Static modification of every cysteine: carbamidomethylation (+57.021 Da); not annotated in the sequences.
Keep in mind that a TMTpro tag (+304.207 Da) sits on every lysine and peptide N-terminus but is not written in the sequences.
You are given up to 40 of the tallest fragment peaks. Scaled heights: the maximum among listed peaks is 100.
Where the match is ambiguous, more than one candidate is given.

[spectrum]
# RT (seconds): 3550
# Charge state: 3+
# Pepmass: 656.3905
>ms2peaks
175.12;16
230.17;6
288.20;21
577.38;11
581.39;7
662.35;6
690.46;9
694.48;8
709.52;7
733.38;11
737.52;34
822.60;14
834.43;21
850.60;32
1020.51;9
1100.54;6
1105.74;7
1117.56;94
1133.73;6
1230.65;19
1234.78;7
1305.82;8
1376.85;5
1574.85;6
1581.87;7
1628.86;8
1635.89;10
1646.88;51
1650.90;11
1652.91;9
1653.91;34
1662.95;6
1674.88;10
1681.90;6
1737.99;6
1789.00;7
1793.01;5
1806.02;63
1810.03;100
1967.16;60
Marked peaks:
175.12,y1
288.20,y2
662.35,y6
709.52,a1
733.38,y7
737.52,b1
822.60,a2
834.43,y8
850.60,b2
1020.51,y9
1100.54,y10-NH3
1105.74,a4
1117.56,y10
1133.73,b4
1230.65,y11
1234.78,b5
1305.82,b6
1376.85,b7
1967.16,prec
Best hit: KIPWTAASSELR (99%)
Mass error: -0.0 ppm
Explained intensity: 50%
Backbone bonds with an ion: 9 of 11
Observed mass: 1966.150 Da

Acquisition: Taxonomy: Rattus norvegicus. The sample: material: hippocampus; time: aged (70 weeks old at start); tmt mix: ethanol gavage and water gavage rats; fraction: 18. Enzyme used for proteolysis: trypsin. For these measurements the instrument was Q Exactive HF.